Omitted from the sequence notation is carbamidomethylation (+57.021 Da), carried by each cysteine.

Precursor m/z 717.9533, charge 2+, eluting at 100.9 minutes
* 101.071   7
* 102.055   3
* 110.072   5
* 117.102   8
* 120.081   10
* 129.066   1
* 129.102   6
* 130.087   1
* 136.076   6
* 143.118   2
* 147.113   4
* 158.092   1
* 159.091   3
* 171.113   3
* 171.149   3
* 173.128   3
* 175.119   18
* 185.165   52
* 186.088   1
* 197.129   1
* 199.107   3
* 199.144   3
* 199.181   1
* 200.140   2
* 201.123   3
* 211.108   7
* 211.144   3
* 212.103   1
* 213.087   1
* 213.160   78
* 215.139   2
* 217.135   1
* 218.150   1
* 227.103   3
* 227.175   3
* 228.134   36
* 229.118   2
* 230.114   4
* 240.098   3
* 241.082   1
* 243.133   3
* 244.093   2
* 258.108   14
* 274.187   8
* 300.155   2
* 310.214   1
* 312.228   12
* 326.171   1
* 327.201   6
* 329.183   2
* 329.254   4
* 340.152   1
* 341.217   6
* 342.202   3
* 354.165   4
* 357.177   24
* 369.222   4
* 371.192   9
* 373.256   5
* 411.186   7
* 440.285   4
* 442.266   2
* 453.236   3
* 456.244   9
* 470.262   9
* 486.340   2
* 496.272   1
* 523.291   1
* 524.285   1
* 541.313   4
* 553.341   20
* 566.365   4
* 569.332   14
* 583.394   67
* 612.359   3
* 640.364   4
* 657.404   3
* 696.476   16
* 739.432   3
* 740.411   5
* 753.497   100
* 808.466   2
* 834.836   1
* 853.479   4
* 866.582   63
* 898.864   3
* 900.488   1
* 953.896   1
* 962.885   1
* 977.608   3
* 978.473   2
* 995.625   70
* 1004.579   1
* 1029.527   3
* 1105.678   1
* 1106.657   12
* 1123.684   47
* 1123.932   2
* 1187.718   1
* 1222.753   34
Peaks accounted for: 101.071 imm. Q | 102.055 imm. E | 143.118 internal LG-CO | 158.092 y1-NH3+ | 171.113 internal LG | 171.149 internal VV-CO | 175.119 y1+ | 185.165 a2+ | 199.144 internal VV | 200.140 internal VQ-CO | 211.144 internal LP | 213.160 b2+ | 215.139 internal EL-CO | 228.134 internal VQ | 230.114 internal QE-CO | 240.098 internal QE-H2O | 243.133 internal EL | 258.108 internal QE | 274.187 y2+ | 300.155 internal ELG | 310.214 internal PLV | 312.228 b3+ | 327.201 internal VVQ | 357.177 internal VQE | 371.192 internal QEL | 373.256 y3+ | 440.285 b4+ | 456.244 internal VVQE | 470.262 internal VQEL | 486.340 y4+ | 553.341 y10-H2O++ | 566.365 y5-NH3+ | 569.332 b5+ | 583.394 y5+ | 696.476 y6+ | 739.432 b7+ | 753.497 y7+ | 866.582 y8+ | 977.608 y9-H2O+ | 995.625 y9+ | 1105.678 y10-H2O+ | 1106.657 y10-NH3+ | 1123.684 y10+ | 1222.753 y11+
Peptide candidates:
- IVVQELGLPLVVR (confidence 99%)
Mass error: -3.4 ppm; Explained intensity: 83%; Cleavages seen: 11 of 12; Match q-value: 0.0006; Neutral mass: 1433.892 Da

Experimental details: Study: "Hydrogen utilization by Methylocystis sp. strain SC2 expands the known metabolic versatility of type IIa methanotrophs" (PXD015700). Material from Methylocystis hydrogenophila was analysed. Experimental condition: strain: SC2; material: cells. Protease used: trypsin. Measurements were performed with Q Exactive as the instrument.